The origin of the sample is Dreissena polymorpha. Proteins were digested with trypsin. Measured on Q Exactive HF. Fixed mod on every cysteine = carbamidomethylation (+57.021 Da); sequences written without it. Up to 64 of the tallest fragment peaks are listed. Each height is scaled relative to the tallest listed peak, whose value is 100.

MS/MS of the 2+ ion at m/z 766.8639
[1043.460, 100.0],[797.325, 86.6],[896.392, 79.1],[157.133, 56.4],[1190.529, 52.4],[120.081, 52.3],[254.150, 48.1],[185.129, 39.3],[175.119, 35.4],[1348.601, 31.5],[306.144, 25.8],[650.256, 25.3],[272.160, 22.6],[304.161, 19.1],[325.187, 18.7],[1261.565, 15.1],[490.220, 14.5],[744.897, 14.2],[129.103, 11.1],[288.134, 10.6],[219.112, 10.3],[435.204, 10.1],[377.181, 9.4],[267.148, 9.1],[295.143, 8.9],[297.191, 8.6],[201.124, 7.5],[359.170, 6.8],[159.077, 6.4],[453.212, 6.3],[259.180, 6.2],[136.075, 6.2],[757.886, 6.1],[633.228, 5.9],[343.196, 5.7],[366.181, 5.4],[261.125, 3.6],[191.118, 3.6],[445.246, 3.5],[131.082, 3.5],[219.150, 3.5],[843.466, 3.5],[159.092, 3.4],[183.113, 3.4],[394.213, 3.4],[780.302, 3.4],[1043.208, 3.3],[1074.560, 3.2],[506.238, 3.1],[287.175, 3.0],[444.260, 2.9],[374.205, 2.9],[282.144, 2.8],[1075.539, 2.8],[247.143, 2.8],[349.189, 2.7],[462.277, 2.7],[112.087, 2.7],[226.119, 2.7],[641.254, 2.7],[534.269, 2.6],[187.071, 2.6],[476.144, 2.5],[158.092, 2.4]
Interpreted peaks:
m/z 175.119: y1
m/z 304.161: y2
m/z 490.220: y4
m/z 650.256: y5
m/z 797.325: y6
m/z 896.392: y7
m/z 1043.460: y8
m/z 1190.529: y9
m/z 1261.565: y10
m/z 1348.601: y11
m/z 185.129: b2
m/z 272.160: b3
m/z 343.196: b4
m/z 158.092: y1-NH3
m/z 633.228: y5-NH3
m/z 780.302: y6-NH3
m/z 254.150: b3-H2O
m/z 325.187: b4-H2O
m/z 157.133: a2
m/z 131.082: internal SA-CO
m/z 159.077: internal SA
m/z 183.113: internal LS-H2O
m/z 187.071: internal GE
m/z 191.118: internal AF-CO
m/z 201.124: internal LS
m/z 219.112: internal AF
m/z 219.150: internal FV-CO
m/z 247.143: internal FV
m/z 267.148: internal FF-CO
m/z 288.134: internal SAF-H2O
m/z 295.143: internal FF
m/z 306.144: internal SAF
m/z 366.181: internal AFF
m/z 394.213: internal FFV
m/z 453.212: internal SAFF
m/z 476.144: internal CGEE
m/z 112.087: immonium R-NH3
m/z 120.081: immonium F
Suggested sequence: ALSAFFVFCGEER - 0.99
Modified residues: only the fixed ones
Elemental formula: C70H101N17O20S
Calculated monoisotopic mass: 1531.7129 Da
Precursor error: +0.2 ppm
Intensity explained: 86%
Backbone bonds with an ion: 10 of 12
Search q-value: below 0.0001
Protein match: HMG box domain-containing protein (DPMN_112028, A0A9D4QPJ6)
Neutral mass: 1531.713 Da
Stretches of unproven order: A1-L2, G10-E11